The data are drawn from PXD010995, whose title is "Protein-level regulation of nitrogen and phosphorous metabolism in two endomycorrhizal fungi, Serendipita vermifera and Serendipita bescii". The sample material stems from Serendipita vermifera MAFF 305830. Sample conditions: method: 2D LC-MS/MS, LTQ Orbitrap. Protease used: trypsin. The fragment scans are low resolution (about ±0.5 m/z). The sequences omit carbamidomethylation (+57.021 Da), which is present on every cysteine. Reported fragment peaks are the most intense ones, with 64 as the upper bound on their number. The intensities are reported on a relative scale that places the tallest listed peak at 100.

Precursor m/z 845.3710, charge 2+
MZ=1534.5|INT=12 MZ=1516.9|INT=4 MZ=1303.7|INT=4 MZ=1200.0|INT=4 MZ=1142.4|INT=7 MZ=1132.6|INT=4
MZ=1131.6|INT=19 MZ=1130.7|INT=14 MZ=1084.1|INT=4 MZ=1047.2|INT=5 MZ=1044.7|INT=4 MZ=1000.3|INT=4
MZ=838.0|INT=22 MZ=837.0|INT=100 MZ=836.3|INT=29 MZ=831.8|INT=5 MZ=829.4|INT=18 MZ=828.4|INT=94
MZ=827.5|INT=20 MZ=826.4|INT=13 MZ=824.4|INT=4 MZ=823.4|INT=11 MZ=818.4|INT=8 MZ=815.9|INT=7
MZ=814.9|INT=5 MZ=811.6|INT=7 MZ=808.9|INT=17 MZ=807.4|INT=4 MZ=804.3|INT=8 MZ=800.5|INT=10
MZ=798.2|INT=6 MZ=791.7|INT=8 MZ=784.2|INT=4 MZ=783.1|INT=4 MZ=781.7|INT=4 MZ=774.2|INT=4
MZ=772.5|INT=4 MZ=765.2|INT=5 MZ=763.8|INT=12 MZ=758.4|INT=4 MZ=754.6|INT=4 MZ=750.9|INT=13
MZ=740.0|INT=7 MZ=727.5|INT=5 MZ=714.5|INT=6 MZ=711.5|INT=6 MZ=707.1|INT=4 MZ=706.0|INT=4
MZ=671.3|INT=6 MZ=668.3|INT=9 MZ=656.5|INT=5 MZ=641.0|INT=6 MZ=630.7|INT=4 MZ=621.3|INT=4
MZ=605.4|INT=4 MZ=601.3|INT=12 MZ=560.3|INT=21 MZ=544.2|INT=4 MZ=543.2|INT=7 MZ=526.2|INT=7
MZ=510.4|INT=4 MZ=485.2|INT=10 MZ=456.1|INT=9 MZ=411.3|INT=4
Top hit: not identified
Observed mass: 1688.727 Da